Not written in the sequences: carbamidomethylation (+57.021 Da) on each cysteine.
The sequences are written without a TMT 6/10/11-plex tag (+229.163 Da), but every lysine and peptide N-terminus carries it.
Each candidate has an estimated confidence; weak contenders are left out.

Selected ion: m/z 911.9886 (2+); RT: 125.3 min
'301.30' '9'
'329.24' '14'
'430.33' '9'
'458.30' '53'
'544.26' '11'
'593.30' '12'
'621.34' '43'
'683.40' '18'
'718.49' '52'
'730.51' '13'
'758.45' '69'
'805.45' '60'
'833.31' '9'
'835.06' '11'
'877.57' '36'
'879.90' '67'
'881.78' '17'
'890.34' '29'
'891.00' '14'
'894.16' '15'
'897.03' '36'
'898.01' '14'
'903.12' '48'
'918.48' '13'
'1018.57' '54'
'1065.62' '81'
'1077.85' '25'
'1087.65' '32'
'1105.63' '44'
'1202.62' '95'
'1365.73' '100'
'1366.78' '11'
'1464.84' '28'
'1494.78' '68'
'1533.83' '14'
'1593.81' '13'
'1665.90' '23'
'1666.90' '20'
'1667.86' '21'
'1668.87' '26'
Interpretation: VEYHFLSPYVSPR (very strong)
PTMs: only the fixed ones; Elemental formula: C84[13C]4H128N19[15N]O22; Precursor error: +0.5 ppm; Intensity explained: 74%; Bond coverage: 8 of 12; Protein's organism: Mus musculus; Measured neutral mass: 1821.963 Da; Order not shown by the fragments: P8-V10, S11-R13
Labelled peaks:
y6: 718.49
y7: 805.45
y8: 918.48
y9: 1065.62
y10: 1202.62
y11: 1365.73
y12: 1494.78
b1: 329.24
b4: 758.45
b6: 1018.57
b7: 1105.63
b10: 1464.84
b7-H2O: 1087.65
b11-H2O: 1533.83
a1: 301.30
a2: 430.33
a3: 593.30
a4: 730.51
a5: 877.57
y4 or b2: 458.30
y5 or b3: 621.34
y11^2+ or b9^2+: 683.40
precursor-H2O^2+: 903.12
y11 iso1: 1366.78

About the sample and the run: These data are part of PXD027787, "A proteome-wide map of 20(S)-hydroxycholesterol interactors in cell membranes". Taxon: Mus musculus. Recorded for this sample: strain: NIH3T3; material: cell lysate; extract: biotinylated 20(S)-hydroxycholesterol probe pulldown; method: TMT6plex labelling, real-time search. The protease used was trypsin. The spectra were recorded with CID fragmentation. Low-resolution MS/MS; allow 0.5 m/z on fragment masses.